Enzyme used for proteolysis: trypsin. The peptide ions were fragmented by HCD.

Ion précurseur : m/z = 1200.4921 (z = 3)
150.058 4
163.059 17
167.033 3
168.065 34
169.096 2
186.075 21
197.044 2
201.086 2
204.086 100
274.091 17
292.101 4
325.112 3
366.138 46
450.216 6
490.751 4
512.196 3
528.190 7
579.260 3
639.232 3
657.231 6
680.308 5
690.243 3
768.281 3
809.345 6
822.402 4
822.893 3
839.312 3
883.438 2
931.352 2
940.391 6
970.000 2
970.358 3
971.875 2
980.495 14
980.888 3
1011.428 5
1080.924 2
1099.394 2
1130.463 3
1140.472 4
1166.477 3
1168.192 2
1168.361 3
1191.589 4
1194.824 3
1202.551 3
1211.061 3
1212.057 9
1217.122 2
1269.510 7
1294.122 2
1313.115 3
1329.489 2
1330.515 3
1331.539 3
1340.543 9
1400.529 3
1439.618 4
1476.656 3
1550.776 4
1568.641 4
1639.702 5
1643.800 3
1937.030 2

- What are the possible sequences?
  1. AEDGHEEAMETEASTSGEVAEVAEEAMETESSEK (confidence 99%)

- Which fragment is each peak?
  201.086: b2
450.216: y4
579.260: y5
639.232: b6
680.308: y6
768.281: b7
809.345: y7
839.312: b8
931.352: b18(2+)
940.391: y8
970.358: b9
971.875: b19-18(2+)
980.888: b19(2+)
1011.428: y9
1080.924: b21(2+)
1099.394: b10
1130.463: b22(2+)
1140.472: y10
1194.824: p-17(3+)
1269.510: y11
1329.489: b12
1340.543: y12
1400.529: b13
1439.618: y13
1568.641: y14
1639.702: y15

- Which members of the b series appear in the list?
  b2, b6, b7, b8, b9, b10, b12, b13, b18, b19, b21 and b22.

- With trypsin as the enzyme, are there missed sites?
  The peptide contains none.